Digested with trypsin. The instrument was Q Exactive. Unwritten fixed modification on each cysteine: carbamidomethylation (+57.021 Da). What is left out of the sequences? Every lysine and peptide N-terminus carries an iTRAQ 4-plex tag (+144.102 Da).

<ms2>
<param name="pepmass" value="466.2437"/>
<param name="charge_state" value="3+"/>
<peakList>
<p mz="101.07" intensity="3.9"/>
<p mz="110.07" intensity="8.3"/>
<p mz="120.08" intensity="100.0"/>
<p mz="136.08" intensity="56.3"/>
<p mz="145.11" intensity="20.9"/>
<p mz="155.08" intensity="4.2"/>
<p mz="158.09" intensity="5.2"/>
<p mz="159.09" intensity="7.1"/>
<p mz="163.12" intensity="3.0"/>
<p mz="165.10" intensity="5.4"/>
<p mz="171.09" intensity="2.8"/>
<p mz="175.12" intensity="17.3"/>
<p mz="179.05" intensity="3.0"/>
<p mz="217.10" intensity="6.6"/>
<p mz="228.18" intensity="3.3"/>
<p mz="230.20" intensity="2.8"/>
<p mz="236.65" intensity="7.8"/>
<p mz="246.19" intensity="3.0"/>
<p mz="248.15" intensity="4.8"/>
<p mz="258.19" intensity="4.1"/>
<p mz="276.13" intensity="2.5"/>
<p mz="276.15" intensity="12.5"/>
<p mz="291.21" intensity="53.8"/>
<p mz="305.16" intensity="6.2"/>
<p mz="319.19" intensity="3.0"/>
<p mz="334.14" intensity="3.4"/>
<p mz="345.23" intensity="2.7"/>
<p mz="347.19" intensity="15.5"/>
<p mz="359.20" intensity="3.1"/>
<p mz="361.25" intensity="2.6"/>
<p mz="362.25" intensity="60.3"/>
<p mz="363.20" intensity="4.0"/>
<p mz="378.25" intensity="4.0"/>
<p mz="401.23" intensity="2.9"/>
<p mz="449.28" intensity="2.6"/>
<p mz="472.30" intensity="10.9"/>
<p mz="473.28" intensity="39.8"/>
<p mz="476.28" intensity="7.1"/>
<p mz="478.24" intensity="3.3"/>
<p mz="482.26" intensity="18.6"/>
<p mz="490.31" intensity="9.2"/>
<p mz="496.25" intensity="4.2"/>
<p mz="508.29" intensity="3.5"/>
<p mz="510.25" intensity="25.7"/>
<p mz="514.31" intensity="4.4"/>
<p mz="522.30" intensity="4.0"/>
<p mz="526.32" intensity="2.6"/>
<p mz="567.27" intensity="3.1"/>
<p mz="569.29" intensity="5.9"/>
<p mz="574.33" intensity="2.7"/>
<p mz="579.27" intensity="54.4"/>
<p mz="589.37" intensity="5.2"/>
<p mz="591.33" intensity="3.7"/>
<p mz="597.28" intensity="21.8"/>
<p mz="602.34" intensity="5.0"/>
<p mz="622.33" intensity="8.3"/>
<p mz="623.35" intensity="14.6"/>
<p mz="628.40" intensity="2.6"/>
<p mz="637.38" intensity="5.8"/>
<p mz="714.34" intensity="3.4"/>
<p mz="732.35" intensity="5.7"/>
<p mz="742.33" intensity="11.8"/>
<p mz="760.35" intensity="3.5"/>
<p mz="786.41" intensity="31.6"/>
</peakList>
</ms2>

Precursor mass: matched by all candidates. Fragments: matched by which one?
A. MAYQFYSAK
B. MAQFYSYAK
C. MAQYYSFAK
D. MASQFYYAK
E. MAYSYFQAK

E
Count of matched b and y ions: 6 for A, 4 for B, 4 for C, 5 for D and 10 for E.

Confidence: confident, 99%
Assigned peaks: 291.21 y1 +K, 362.25 y2 +A, 490.31 y3 +Q, 637.38 y4 +F, 319.19 y4++, 276.15 b1 +M, 347.19 b2 +A, 510.25 b3 +Y, 597.28 b4 +S, 760.35 b5 +Y, 345.23 y2-NH3, 472.30 y3-H2O, 473.28 y3-NH3, 579.27 b4-H2O, 742.33 b5-H2O, 248.15 a1, 482.26 a3, 569.29 a4, 732.35 a5, 276.13 FQ internal, 101.07 Imm-Q, 120.08 Imm-F, 136.08 Imm-Y, 145.11 tag ion